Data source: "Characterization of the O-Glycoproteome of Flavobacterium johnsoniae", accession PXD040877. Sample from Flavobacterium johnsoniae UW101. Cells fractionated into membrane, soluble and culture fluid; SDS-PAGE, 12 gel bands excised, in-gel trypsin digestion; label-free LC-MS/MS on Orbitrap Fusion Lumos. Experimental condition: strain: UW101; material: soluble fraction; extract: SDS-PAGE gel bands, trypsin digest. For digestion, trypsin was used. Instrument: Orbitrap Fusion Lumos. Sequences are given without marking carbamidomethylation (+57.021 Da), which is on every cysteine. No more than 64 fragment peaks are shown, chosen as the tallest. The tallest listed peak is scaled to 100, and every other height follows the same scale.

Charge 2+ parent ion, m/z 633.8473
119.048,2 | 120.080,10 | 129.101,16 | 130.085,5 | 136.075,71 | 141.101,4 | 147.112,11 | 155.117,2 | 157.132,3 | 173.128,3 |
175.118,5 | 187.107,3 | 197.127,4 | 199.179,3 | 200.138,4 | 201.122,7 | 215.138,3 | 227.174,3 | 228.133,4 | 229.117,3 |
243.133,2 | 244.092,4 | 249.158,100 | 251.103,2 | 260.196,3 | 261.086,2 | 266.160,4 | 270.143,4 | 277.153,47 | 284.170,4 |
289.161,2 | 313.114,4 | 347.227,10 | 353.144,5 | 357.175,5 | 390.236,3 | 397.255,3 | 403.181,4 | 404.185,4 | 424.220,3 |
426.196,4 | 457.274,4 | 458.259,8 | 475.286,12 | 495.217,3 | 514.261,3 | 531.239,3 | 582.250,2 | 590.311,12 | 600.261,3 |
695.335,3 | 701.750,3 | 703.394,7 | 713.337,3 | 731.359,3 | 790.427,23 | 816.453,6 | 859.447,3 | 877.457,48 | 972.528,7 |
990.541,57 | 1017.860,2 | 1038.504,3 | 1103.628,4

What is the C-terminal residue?
K, that is, lysine.

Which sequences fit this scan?
YLLSSLDQSLK (99%)

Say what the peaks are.
y1-18 (129.10), y1-17 (130.09), immonium Y (136.08), y1 (147.11), int LS-28 (173.13), int LL-28 (199.18), int LS (201.12), int LL (227.17), int LD (229.12), int DQ (244.09), a2 (249.16), y2 (260.20), b2 (277.15), y3 (347.23), int LDQ (357.18), b3 (390.24), int SSLD (403.18), y4-18 (457.27), y4-17 (458.26), y4 (475.29), y5 (590.31), y6 (703.39), y7 (790.43), y8-18 (859.45), y8 (877.46), y9-18 (972.53), y9 (990.54), y10 (1103.63)